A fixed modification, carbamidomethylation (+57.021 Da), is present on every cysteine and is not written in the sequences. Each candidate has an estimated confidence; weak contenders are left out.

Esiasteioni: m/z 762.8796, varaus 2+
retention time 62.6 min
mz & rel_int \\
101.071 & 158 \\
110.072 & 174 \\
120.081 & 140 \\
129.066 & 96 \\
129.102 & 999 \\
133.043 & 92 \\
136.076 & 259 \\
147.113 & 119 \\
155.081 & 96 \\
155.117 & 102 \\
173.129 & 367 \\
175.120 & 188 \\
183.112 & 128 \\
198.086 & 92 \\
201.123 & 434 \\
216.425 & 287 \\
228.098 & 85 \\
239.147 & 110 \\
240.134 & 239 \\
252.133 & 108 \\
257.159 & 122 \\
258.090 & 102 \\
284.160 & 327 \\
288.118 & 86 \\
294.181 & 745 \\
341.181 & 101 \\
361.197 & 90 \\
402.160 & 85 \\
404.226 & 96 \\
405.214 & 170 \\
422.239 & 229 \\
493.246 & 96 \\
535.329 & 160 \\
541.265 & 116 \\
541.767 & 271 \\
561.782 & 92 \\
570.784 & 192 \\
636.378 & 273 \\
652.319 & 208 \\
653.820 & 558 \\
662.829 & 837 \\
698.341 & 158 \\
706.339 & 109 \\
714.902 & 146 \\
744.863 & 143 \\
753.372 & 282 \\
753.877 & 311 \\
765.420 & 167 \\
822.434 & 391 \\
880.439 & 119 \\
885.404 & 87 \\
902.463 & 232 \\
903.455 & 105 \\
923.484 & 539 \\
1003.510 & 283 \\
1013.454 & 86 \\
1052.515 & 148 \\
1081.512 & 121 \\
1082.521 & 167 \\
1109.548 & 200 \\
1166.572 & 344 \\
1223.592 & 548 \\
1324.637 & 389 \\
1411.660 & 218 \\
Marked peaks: 294.18 (y2), 422.24 (y3), 535.33 (y4), 636.38 (y5), 765.42 (y6), 822.43 (y7), 923.48 (y8), 1052.52 (y9), 1109.55 (y10), 1166.57 (y11), 1223.59 (y12), 1324.64 (y13), 662.83 (y13^2), 1411.66 (y14), 706.34 (y14^2), 201.12 (b2), 404.23 (y3-H2O), 405.21 (y3-NH3), 653.82 (y13-H2O^2), 183.11 (b2-H2O), 284.16 (b3-H2O), 341.18 (b4-H2O), 173.13 (a2), 753.88 (p-H2O^2), 257.16 (QK internal), 288.12 (GET internal), 101.07 (imm(Q)), 120.08 (imm(F))
Proposed sequence: ISTGGGETGETLQKF (confidence 99%)
Matched intensity: 57%
Bonds covered: 13 of 14
Protein: Periostin (Postn, Q62009)
Measured neutral mass: 1523.745 Da
Stretches of unproven order: K14-F15

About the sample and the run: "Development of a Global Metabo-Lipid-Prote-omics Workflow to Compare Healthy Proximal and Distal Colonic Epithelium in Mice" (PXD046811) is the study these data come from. The sample analysed here came from Mus musculus. Recorded for this sample: genotype: wild type; health: healthy. The peptides result from digestion with trypsin. Peptides were fragmented with HCD and the spectra were recorded on Q Exactive HF-X.